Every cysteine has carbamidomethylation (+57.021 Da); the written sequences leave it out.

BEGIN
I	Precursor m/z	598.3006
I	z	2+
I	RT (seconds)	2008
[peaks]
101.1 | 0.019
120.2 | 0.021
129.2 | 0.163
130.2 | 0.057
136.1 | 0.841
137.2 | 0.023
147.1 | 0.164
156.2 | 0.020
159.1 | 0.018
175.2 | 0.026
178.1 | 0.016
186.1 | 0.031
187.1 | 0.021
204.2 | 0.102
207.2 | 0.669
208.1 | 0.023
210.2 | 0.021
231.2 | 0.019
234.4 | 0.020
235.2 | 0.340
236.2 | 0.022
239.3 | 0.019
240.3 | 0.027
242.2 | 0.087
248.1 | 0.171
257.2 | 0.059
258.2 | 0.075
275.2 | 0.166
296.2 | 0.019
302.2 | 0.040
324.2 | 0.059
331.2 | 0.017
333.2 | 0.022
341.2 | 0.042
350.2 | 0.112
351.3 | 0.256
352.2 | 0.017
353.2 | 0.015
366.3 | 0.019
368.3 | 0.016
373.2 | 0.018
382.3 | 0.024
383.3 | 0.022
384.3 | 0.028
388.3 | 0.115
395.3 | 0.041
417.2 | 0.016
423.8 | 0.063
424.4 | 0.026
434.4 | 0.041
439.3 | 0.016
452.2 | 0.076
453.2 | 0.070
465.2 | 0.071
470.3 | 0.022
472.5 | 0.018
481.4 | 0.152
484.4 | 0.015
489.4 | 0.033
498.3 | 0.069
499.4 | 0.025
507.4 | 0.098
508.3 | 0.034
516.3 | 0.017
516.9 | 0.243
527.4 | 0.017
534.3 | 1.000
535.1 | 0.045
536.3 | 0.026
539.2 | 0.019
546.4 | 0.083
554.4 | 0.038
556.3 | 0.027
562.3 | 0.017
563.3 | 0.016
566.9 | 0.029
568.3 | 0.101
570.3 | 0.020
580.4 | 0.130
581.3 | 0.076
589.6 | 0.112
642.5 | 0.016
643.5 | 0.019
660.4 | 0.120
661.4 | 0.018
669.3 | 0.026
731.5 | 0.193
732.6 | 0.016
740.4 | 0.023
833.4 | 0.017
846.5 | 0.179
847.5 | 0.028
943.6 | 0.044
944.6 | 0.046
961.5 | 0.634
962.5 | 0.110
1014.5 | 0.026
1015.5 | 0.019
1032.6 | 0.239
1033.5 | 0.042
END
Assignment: YADDANGTIKK
Confidence: 0.99
Formula: C51H82N14O19 | Error: -1.2 ppm | Matched intensity: 49% | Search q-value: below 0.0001 | Order taken from the database: none
Identified fragments: 129.2 y1-H2O | 147.1 y1 | 207.2 a2 | 235.2 b2 | 257.2 y2-H2O | 258.2 y2-NH3 | 275.2 y2 | 350.2 b3 | 388.3 y3 | 423.8 y8²⁺ | 465.2 b4 | 481.4 y9²⁺ | 489.4 y4 | 516.9 y10²⁺ | 536.3 b5 | 546.4 y5 | 589.6 p-H2O²⁺ | 660.4 y6 | 661.4 y6 iso1 | 731.5 y7 | 732.6 y7 iso1 | 846.5 y8 | 847.5 y8 iso1 | 943.6 y9-H2O | 961.5 y9 | 962.5 y9 iso1 | 1014.5 y10-H2O | 1032.6 y10 | 1033.5 y10 iso1

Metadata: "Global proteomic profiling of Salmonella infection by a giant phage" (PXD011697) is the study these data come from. Experimental condition: organism: Salmonella enterica serovar Typhimurium; material: cells; medium: M9CA medium with glucose. Proteolysis was carried out with trypsin. What were the spectra measured on? Orbitrap Fusion Lumos. Fragments were measured at unit resolution, so match them within 0.5 m/z.